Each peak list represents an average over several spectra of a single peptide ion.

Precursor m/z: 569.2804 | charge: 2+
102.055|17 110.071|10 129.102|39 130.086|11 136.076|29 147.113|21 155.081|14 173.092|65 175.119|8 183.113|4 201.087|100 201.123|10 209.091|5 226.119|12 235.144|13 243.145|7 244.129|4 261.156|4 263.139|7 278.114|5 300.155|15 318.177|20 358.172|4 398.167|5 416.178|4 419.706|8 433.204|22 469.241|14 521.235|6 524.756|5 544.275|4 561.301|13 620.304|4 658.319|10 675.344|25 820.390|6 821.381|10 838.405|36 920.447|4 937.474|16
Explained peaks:
| m/z | ion |
|---|---|
| 201.087 | b2+ |
| 173.092 | a2+ |
| 129.102 | y1-H2O+ |
| 838.405 | y7+ |
| 136.076 | Y immonium |
| 675.344 | y6+ |
| 433.204 | y4+ |
| 147.113 | y1+ |
| 318.177 | y3+ |
| 102.055 | E immonium |
| 937.474 | y8+ |
| 300.155 | b3+ |
| 469.241 | y8++ |
| 235.144 | int(VY-CO) |
| 561.301 | y5+ |
| 130.086 | y1-NH3+ |
| 658.319 | y6-NH3+ |
| 821.381 | y7-NH3+ |
| 419.706 | y7++ |
| 243.145 | y2-H2O+ |
| 263.139 | int(VY) |
| 521.235 | int(YNKD) |
| 820.390 | b7+ |
| 524.756 | y9-H2O++ |
| 278.114 | int(YN) |
| 244.129 | y2-NH3+ |
| 544.275 | y5-NH3+ |
| 358.172 | int(NKD) |
| 261.156 | y2+ |
| 416.178 | y4-NH3+ |
| 920.447 | y8-NH3+ |
Top hit: AEVYNKDGNK (99%)
PTMs: none
Chemical formula: C48H76N14O18
Theoretical neutral mass: 1136.5462 Da
Bond coverage: 8 of 9

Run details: The sample was prepared from Escherichia coli. How were the ions fragmented? By HCD.